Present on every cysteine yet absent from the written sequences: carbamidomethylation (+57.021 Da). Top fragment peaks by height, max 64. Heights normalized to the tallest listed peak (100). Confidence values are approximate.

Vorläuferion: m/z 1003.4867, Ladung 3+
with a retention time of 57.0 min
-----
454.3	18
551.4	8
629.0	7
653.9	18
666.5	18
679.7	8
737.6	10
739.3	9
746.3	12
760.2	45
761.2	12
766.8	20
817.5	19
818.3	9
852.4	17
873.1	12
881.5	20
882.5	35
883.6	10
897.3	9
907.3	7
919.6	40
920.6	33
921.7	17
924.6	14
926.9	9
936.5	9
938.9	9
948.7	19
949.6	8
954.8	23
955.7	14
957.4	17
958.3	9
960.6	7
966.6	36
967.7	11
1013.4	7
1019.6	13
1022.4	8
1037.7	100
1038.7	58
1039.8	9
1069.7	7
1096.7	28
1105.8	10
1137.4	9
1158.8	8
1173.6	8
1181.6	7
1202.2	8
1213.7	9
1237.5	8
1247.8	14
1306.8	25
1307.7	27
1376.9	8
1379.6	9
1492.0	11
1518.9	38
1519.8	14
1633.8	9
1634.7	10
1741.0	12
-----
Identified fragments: 882.5 y7, 1096.7 y9 +LT, 1306.8 y11 +PL, 653.9 y11^2, 1518.9 y13 +PD, 760.2 y13^2, 1633.8 y14 +D, 817.5 y14^2, 881.5 y15^2 +Q, 1022.4 y18^2 +API, 966.6 b10, 1037.7 b11 +A, 1247.8 b13 +PI, 746.3 b15^2 +QD, 852.4 b17^2 +PD, 957.4 b19^2 +PL, 1069.7 y19-18^2, 1019.6 b11-18, 679.7 b14-18^2, 883.6 y7+i, 967.7 b10+i, 1038.7 b11+i, 1519.8 y13+i, 1634.7 y14+i
Best candidate: LHSAQSAASLAPIQDPDPLLTCDLM(ox)DGR
Estimated confidence: 90%
Alternatives: none close
Molecular formula: C126H206N36O45S2
Monoisotopic mass: 3007.4379 Da
Cleavages seen: 8 of 27
Species: Drosophila melanogaster

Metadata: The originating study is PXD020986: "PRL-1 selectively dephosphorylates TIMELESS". The sample derives from Drosophila melanogaster. Sample details: strain: S2; material: cells, immunoprecipitated gel band. The enzyme used for digestion was trypsin. Spectra from LTQ Orbitrap Elite, fragmentation method CID. Fragment m/z values are accurate only to about 0.5.